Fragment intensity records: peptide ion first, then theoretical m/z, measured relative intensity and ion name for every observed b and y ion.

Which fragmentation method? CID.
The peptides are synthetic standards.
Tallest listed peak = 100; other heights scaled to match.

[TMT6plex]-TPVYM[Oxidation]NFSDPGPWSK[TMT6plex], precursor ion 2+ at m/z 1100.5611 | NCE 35
331.2179	2	b1
376.2757	2	y1
463.3078	3	y2
527.3391	2	b3
690.4024	2	b4
746.4398	6	y4
803.4613	2	y5
837.4378	1	b5
886.9294	1	y13++
900.5141	100	y6
935.4558	5	y14++
951.4807	1	b6
1015.5410	3	y7
1185.5812	1	b8
1249.6415	1	y9
1300.6082	45	b9
1363.6843	2	y10
1673.7831	1	y12
1869.9043	2	y14

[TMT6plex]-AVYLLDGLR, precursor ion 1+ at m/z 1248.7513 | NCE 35
400.2757	6	b2
460.2514	2	y4
563.3391	20	b3
573.3355	1	y5
676.4232	25	b4
686.4196	2	y6
789.5072	19	b5
849.4828	3	y7
904.5341	100	b6
948.5513	2	y8
961.5556	32	b7
1074.6396	37	b8

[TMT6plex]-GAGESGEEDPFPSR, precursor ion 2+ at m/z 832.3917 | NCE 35
358.2288	2	b2
359.2037	2	y3
506.2722	1	y4
517.2329	1	y9++
544.2928	2	b4
560.7489	1	y10++
603.3250	78	y5
625.2702	1	y11++
631.3249	2	b5
688.3463	2	b6
718.3519	100	y6
817.3889	6	b7
946.4315	3	b8
1033.4585	2	y9
1061.4585	75	b9
1120.4906	2	y10
1158.5112	2	b10
1305.5796	2	b11
1306.5546	2	y12
1489.6644	1	b13

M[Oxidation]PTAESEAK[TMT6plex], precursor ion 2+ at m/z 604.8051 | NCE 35
245.0954	38	b2
346.1431	12	b3
376.2757	69	y1
417.1802	9	b4
447.3128	100	y2
482.7611	25	y7++
531.2875	19	y8++
546.2228	50	b5
576.3555	47	y3
633.2549	16	b6
663.3875	78	y4
762.2974	22	b7
792.4301	94	y5
833.3345	19	b8
863.4672	47	y6
964.5148	25	y7
1061.5676	6	y8

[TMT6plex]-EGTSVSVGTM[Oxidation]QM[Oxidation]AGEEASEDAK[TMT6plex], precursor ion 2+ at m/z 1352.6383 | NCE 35
447.3128	100	y2
517.2819	14	b3
562.3398	14	y3
604.3140	29	b4
691.3824	7	y4
703.3824	57	b5
778.4144	29	y5
790.4144	50	b6
849.4515	50	y6
889.4828	64	b7
946.5043	21	b8
978.4941	36	y7
1047.5520	21	b9
1107.5367	14	y8
1164.5582	50	y9
1194.5874	14	b10
1235.5953	43	y10
1322.6460	50	b11
1382.6307	14	y11
1469.6814	7	b12
1510.6892	7	y12
1540.7185	7	b13
1726.7825	7	b15
1815.7938	36	y15
1855.8251	7	b16

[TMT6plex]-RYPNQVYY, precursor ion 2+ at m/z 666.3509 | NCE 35
345.1445	14	y2
380.7188	4	b4++
386.2713	8	b1
444.2129	2	y3
444.7481	51	b5++
494.2823	62	b6++
549.3347	7	b2
575.8140	100	b7++
646.3874	3	b3
760.4304	4	b4
783.3672	4	y6
888.4889	11	b5
946.4305	5	y7
987.5573	24	b6
1150.6206	3	b7

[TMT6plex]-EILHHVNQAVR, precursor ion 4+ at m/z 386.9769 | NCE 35
173.1159	4	y3++
175.1190	15	y1
237.1452	3	y4++
274.1874	73	y2
275.1559	13	y7+++
287.1711	3	b5+++
294.1666	4	y5++
320.1939	4	b6+++
320.8423	10	y8+++
343.7008	16	y6++
345.2245	59	y3
358.2082	100	b7+++
359.2128	13	b1
361.7236	10	b4++
396.2316	5	y10+++
400.8944	84	b8+++
412.2303	6	y7++
424.5735	13	b9+++
430.2530	49	b5++
457.5963	12	b10+++
472.2969	60	b2
473.2831	38	y4
479.7872	33	b6++
480.7597	37	y8++
536.8087	37	b7++
537.3018	31	y9++
585.3809	6	b3
587.3260	2	y5
593.8438	7	y10++
600.8380	38	b8++
636.3565	3	b9++
686.3944	1	y6
722.4398	6	b4